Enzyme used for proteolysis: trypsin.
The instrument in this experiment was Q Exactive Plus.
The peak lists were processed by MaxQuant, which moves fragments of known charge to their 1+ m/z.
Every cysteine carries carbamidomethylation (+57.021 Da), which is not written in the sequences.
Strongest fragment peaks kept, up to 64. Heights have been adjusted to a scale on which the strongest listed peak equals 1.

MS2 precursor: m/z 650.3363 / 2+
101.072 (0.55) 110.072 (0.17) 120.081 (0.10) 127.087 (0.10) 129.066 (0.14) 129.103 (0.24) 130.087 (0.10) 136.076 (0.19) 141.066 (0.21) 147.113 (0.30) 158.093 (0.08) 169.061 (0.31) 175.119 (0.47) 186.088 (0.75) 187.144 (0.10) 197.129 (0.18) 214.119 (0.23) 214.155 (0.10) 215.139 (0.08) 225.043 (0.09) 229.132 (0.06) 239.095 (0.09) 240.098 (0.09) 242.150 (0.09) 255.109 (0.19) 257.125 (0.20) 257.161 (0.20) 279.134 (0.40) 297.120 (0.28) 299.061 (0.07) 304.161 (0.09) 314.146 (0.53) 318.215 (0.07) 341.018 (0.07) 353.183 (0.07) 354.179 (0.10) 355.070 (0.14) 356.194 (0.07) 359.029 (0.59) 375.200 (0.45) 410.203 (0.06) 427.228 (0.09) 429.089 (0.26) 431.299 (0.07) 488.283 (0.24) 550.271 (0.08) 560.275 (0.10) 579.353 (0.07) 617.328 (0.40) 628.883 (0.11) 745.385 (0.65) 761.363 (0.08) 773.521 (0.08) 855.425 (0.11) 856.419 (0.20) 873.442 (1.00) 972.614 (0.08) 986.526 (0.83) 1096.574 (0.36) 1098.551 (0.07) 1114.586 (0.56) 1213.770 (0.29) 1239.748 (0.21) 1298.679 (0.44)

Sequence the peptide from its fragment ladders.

The precursor is at m/z 650.3363, its charge is 2+, and its neutral mass is 1298.658 Da.

From the C-terminus, the y series, with water plus one proton (19.018) as its origin:
y1 175.119: +156.101 = R
y2 304.161: +129.042 = E
y3 375.200: +71.039 = A
y4 488.283: +113.083 = L/I
y5 617.328: +129.045 = E
y6 745.385: +128.057 = Q
y7 873.442: +128.057 = Q
y8 986.526: +113.084 = L/I
y9 1114.586: +128.060 = Q
MH+ exceeds the last y ion by 185.08, corresponding to a gap that may be A + N, or G + Q (this step gives no order)

b ladder as read from the N-terminus, with a proton (1.007) as the base:
b2 186.088: +185.081 = a gap that may be A + N, or G + Q (this step gives no order)
b3 314.146: +128.058 = Q
b4 427.228: +113.082 = L/I

The steps fix [gap 185.081]QLQQELAER, where a mass stands for residues that they leave open. Each L may be isoleucine.

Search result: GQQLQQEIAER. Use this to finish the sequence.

The gap of 185.081 is GQ, calculated 185.080.
Whole peptide: calculated 1298.658 Da, measured 1298.658.

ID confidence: 99%
Identified fragments:
y1 175.119
y2 304.161
y3 375.200
y4 488.283
y5 617.328
y6 745.385
y7 873.442
y8 986.526
y9 1114.586
b2 186.088
b3 314.146
b4 427.228
y7-H2O 855.425
y7-NH3 856.419
y9-H2O 1096.574
b2-NH3 169.061
b3-NH3 297.120
b4-NH3 410.203
a2 158.093
internal-QL-CO 214.155
internal-QQ-CO 229.132
internal-QL 242.150
internal-QQ 257.125
immonium Q 101.072